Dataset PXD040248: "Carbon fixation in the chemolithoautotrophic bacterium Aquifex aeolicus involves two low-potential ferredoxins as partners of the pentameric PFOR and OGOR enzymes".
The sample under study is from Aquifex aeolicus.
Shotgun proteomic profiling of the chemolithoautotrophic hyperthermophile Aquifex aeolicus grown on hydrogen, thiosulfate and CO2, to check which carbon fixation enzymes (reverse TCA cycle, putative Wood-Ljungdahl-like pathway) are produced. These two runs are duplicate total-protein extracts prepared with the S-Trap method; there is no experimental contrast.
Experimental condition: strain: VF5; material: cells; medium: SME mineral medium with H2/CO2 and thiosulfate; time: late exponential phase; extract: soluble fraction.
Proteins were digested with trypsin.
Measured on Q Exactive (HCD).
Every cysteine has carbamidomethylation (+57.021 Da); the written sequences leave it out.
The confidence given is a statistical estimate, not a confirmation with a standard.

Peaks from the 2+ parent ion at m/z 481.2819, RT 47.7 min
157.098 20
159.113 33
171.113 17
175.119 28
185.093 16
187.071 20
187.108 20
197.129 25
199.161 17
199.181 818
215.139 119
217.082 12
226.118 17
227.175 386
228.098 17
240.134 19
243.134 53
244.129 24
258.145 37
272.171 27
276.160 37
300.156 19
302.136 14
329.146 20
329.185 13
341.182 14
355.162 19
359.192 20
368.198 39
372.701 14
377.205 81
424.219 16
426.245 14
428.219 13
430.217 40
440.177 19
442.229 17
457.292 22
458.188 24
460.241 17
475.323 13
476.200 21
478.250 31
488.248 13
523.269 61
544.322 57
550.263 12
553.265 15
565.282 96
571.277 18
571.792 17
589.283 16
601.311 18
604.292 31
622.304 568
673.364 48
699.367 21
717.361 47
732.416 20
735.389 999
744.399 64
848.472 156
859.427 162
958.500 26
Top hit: LLIGSTTEK (prob. 99%)
PTMs: none; Precursor mass error: +0.1 ppm; Protein: UspA domain-containing protein (aq_855, O67022); Position in protein: 127-135; Species: Aquifex aeolicus; Precursor neutral mass: 960.549 Da
Ions assigned: 171.113 (internal-IG), 199.181 (a2), 227.175 (b2), 258.145 (y2-H2O), 359.192 (y3-H2O), 368.198 (y7++), 377.205 (y3), 460.241 (y4-H2O), 478.250 (y4), 565.282 (y5), 604.292 (y6-H2O), 622.304 (y6), 735.389 (y7), 848.472 (y8)
Probably mixed in: IEGVSVDAESGKPR/3 at m/z 481.92, with 175.119 (y1), 243.134 (b2), 272.171 (y2), 300.156 (b3), 457.292 (y4), 544.322 (y5), 673.364 (y6), 744.399 (y7), 859.427 (y8), 958.500 (y9)